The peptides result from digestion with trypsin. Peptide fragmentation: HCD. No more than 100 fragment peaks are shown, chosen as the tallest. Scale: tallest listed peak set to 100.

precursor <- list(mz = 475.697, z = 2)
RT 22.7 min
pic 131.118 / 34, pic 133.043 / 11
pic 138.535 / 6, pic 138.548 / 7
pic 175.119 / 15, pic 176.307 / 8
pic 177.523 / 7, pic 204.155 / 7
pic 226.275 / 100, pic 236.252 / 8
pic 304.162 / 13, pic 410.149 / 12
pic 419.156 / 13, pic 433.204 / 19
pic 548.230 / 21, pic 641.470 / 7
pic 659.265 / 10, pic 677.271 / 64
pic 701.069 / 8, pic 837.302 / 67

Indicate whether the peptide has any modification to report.
Yes. On the peptide: carbamidomethylation on C2.

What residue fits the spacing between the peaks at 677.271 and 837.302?
Spacing 160.031 -> cysteine (C) with carbamidomethylation, residue mass 160.031.

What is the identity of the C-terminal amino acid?
Arginine, i.e. R.

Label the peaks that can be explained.
175.119 is y1 +R; 304.162 is y2 +E; 433.204 is y3 +E; 548.230 is y4 +D; 677.271 is y5 +E; 837.302 is y6 +C[Carbamidomethyl]; 419.156 is y6²⁺; 659.265 is y5-H2O; 410.149 is y6-H2O²⁺; 133.043 is imm(C(cam))

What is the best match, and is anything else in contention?
1) LC[Carbamidomethyl]EDEER 99%